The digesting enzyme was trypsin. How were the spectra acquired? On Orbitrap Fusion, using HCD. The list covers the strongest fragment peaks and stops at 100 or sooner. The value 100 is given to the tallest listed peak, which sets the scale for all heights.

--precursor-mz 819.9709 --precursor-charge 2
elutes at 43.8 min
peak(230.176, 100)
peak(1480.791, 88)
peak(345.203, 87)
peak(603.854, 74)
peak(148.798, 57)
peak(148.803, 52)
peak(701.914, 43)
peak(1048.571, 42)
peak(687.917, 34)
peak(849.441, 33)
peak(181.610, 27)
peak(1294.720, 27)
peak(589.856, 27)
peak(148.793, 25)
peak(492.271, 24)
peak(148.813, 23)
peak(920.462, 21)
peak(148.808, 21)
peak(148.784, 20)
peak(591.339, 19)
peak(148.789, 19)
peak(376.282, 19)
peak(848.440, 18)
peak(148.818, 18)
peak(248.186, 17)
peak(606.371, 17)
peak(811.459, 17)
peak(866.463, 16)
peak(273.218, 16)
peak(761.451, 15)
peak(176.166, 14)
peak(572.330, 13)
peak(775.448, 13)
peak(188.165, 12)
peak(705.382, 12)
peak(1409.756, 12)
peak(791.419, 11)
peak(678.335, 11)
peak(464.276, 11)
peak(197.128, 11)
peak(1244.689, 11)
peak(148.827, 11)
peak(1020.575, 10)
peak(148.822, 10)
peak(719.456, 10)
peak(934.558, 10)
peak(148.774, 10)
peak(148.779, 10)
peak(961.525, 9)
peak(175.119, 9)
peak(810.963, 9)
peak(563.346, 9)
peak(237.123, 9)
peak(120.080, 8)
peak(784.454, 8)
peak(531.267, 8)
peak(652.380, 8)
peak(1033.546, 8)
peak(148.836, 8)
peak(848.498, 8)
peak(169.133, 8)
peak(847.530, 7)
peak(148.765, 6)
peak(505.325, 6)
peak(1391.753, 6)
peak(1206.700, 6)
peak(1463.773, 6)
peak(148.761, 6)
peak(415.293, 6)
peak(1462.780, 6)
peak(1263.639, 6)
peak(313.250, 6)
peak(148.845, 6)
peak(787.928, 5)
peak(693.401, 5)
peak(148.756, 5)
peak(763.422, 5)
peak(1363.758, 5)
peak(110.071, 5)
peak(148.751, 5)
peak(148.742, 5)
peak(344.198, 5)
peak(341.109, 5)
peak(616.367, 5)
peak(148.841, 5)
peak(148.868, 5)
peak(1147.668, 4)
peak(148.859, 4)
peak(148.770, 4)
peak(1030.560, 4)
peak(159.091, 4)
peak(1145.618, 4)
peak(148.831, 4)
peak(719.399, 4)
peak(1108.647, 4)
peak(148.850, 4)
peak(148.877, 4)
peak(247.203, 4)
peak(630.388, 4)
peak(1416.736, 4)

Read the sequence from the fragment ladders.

Precursor record: m/z 819.9709 | charge 2+ | neutral mass 1637.927 Da.

In the y series, reading runs from the C-terminus and begins at water plus a proton (19.018):
y2 237.123: +218.105 = a gap that could be A + F
y ion 847.530: +610.407 = an unassigned stretch
y ion 934.558: +87.028 = S
y ion 1147.668: +213.110 = a gap that could be G + R, or N + V
Step from the final y ion to the whole peptide (MH+): 491.27 = a gap that could be D + F, after taking off the terminal +229.16

Series: b; read from: N-terminus; start: a proton (1.007):
b1 345.203: +344.196 = D with the terminal +229.16
b2 492.271: +147.068 = F
b3 591.339: +99.068 = V
b4 705.382: +114.043 = N
b6 849.441: +144.059 = a gap that could be G + S
b7 1206.700: +357.259 = K(+229.16)

Across the two ladders, b 849.441 to the complement of y 847.530: 57.03 = G
Across the two ladders, b 1206.700 to the complement of y 237.123: 196.12 = a gap that could be P + V

That gives (tmt)-DFVNSGK(tmt)<gap 196.12><gap 218.105>; these steps do not settle the rest.

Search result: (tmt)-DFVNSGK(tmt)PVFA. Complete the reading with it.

196.12 Da is PV, whose residues add up to 196.121.
218.105 Da is FA, whose residues add up to 218.106.
Peptide mass: 1637.918 Da (calculated).

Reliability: 0.99
Peak identities: Imm-F (120.08) | y2 (237.12) | internal PVF (344.20) | b1 (345.20) | a2 (464.28) | b2 (492.27) | a3 (563.35) | b3 (591.34) | b7(2+) (603.85) | internal NSGK(tmt) (616.37) | b8(2+) (652.38) | b9-NH3(2+) (693.40) | b9(2+) (701.91) | b4 (705.38) | b10(2+) (775.45) | precursor-H2O(2+) (810.96) | precursor-NH3(2+) (811.46) | y6 (847.53) | b6 (849.44) | y7 (934.56) | y9 (1147.67) | b7 (1206.70)